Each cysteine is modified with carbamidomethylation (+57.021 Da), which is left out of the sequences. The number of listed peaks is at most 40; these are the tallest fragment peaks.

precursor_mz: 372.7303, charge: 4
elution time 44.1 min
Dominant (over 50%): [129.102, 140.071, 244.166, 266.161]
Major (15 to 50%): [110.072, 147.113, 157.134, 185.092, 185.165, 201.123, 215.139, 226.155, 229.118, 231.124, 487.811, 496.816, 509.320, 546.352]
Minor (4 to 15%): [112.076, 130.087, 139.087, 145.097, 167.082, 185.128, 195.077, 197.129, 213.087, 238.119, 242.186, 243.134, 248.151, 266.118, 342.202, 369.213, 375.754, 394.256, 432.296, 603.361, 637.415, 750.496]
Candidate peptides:
- (pyro)-QTALVELLKHKPK - 99%
Modifications: cyclisation to pyroglutamate on the N-terminus | Chemical formula: C69H118N18O18 | Calculated mass: 1486.8871 Da | Precursor error: +3.3 ppm | Share of listed intensity explained: 50% | Cleavages seen: 9 of 12 | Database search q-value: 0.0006 | Taxon: Bos taurus
Explained peaks:
- 129.102: y1-H2O
- 244.166: y2
- 110.072: imm(H)
- 185.092: a2
- 226.155: y2-H2O
- 496.816: y8^2+
- 147.113: y1
- 546.352: y9^2+
- 509.320: y4
- 487.811: y8-H2O^2+
- 432.296: y7^2+
- 637.415: y5
- 342.202: int. LVE
- 750.496: y6
- 375.754: y6^2+
- 130.087: y1-NH3
- 394.256: int. KHK
- 213.087: b2
- 195.077: b2-H2O

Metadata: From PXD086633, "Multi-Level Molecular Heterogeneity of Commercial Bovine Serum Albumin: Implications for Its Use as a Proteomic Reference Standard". The sample analysed here came from Bos taurus. The study characterises molecular heterogeneity of commercial bovine serum albumin preparations used as proteomic reference standards, including co-purified plasma and milk proteins, genetic variants, non-enzymatic modifications and non-specific proteolysis. Preparations from several commercial suppliers were digested and analysed by nanoflow LC-MS/MS, one run per supplier. Recorded for this sample: material: commercial serum albumin preparation; commercial source: Sigma-Aldrich; extract: reduced, carbamidomethylated, trypsin digest. Enzyme: trypsin. Measured on Q Exactive (HCD).